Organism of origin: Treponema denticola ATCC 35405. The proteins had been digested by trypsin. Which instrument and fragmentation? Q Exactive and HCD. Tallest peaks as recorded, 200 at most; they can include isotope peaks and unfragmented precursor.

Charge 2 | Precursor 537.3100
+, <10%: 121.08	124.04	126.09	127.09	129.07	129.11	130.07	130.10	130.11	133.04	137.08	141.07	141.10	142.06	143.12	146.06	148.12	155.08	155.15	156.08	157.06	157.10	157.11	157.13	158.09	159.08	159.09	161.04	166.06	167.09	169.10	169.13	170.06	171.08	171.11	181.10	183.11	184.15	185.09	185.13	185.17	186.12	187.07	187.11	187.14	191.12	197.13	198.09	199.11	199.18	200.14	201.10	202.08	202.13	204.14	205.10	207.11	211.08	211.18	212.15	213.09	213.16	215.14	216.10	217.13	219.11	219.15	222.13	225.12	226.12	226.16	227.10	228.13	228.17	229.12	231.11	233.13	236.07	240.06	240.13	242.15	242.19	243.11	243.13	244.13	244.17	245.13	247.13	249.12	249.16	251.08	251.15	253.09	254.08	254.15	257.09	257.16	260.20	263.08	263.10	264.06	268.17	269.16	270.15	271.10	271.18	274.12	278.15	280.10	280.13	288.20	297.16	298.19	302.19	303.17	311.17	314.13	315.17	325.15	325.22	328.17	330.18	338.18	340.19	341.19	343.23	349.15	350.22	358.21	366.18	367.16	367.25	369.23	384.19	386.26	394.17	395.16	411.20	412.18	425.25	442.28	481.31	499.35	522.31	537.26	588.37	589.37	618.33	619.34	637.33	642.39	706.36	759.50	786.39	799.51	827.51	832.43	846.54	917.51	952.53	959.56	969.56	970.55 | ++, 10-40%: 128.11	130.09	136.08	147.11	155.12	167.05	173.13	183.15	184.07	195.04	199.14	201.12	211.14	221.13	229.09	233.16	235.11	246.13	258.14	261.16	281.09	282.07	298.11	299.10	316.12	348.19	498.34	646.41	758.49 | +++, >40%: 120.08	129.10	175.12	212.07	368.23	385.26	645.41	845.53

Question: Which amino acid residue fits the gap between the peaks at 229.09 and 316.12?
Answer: A difference of 87.03 is observed; it matches serine (S), residue mass 87.03.

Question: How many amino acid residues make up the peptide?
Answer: Residue count: 9.

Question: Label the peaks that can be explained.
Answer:
645.41 → y5
120.08 → immonium F
385.26 → y3
175.12 → y1
368.23 → y3-NH3
212.07 → b2-NH3
845.53 → y7
498.34 → y4
758.49 → y6
229.09 → b2
298.11 → b3-H2O
183.15 → internal IP-CO
184.07 → internal NS-H2O
211.14 → internal IP
233.16 → internal LF-CO
299.10 → b3-NH3
201.12 → internal SL
646.41 → y5 13C
173.13 → internal SL-CO
316.12 → b3
348.19 → internal SLF
261.16 → internal LF
271.18 → y2-NH3
158.09 → y1-NH3
759.50 → y6 13C
121.08 → immonium F 13C
183.11 → internal SL-H2O
297.16 → internal NSL-H2O
288.20 → y2
184.15 → internal IP-CO 13C
330.18 → internal SLF-H2O
481.31 → y4-NH3
386.26 → y3 13C
499.35 → y4 13C
367.25 → y3-H2O
201.10 → a2
411.20 → b4-H2O
315.17 → internal NSL
212.15 → internal IP 13C
202.08 → internal NS
412.18 → b4-NH3
369.23 → y3-NH3 13C
157.11 → y1-H2O
211.08 → b2-H2O
827.51 → y7-H2O
959.56 → y8
358.21 → internal FIP
202.13 → internal SL 13C

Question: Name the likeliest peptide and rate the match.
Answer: NNSLFIPLR [99%]

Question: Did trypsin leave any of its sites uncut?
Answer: No missed sites.

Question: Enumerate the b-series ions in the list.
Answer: b2 and b3.

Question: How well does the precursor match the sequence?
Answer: Computed m/z 537.3087, giving +2.3 ppm error.